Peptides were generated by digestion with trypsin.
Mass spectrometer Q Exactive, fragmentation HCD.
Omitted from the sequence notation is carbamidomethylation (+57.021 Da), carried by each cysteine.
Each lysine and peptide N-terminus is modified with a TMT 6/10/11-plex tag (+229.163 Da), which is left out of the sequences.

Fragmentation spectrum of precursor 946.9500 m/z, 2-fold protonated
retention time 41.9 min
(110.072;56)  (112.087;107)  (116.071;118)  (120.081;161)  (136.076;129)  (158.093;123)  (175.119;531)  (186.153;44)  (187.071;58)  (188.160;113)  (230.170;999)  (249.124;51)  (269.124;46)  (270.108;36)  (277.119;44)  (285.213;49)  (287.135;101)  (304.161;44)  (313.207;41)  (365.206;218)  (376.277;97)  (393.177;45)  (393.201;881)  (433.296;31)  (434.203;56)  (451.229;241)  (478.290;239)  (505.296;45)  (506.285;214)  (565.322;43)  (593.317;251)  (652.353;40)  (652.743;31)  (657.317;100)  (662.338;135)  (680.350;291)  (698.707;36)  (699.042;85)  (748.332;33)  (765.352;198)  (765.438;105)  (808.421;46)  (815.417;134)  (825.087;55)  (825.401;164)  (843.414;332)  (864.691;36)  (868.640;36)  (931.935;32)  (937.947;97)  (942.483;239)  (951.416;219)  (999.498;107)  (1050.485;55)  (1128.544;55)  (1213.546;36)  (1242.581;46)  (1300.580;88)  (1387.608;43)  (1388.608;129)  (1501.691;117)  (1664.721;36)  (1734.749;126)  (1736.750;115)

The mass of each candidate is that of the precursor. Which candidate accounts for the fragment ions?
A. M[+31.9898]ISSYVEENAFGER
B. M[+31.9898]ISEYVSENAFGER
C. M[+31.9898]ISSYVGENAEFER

Choice C, M[+31.9898]ISSYVGENAEFER. The b and y ions that match come to 13 for A, 7 for B and 18 for C.

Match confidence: 0.90
Matched peaks:
mz,ion
112.087,immonium R-NH3
120.081,immonium F
136.076,immonium Y
158.093,y1-NH3
175.119,y1
187.071,GE internal
230.170,tag ion
249.124,EF-CO internal
277.119,EF internal
287.135,y2-NH3
304.161,y2
365.206,a1
393.201,b1
434.203,y3-NH3
451.229,y3
478.290,a2
506.285,b2
565.322,a3
593.317,b3
652.353,a4
662.338,b4-H2O
680.350,b4
748.332,y6-NH3
765.352,y6
815.417,a5
825.401,b5-H2O
843.414,b5
937.947,parent-H2O 2+
942.483,b6
951.416,y8
999.498,b7
1050.485,y9
1128.544,b8
1213.546,y10
1242.581,b9
1300.580,y11
1387.608,y12